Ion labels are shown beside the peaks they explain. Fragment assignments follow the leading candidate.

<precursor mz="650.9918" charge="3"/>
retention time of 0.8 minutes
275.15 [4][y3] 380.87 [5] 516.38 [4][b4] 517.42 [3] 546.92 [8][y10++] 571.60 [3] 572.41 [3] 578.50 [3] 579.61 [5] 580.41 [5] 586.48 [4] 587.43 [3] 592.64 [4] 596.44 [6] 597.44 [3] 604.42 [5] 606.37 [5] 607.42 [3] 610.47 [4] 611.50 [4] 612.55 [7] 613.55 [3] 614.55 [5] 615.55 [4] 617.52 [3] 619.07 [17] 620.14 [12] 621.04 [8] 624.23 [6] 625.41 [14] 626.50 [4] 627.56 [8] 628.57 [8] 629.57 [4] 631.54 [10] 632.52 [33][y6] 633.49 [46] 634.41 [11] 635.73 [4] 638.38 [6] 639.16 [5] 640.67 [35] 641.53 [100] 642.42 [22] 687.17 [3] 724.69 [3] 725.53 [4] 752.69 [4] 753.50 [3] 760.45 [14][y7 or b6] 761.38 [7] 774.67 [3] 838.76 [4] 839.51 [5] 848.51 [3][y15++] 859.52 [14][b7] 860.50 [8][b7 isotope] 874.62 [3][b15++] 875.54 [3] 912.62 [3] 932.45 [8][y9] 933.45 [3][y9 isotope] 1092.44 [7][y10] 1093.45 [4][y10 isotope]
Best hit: RVPYMLVC(+57.02)GDKEVEAGK - firm, 99%
Mods: carbamidomethylation on C8
Elemental formula: C84H139N23O26S2
Calculated monoisotopic mass: 1949.9703 Da
Explained intensity: 20%
Bonds covered: 7 of 16
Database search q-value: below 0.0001
Neutral mass: 1949.954 Da
Residues the ladder does not order: R1-V2, P3-Y4, M5-V7, G9-K11, E12-E14, G16-K17

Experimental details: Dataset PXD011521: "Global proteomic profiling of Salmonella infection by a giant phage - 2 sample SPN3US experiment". Proteolytic enzyme: trypsin. Instrument used: LTQ Orbitrap Velos. Expect fragment mass errors of up to 0.5 m/z.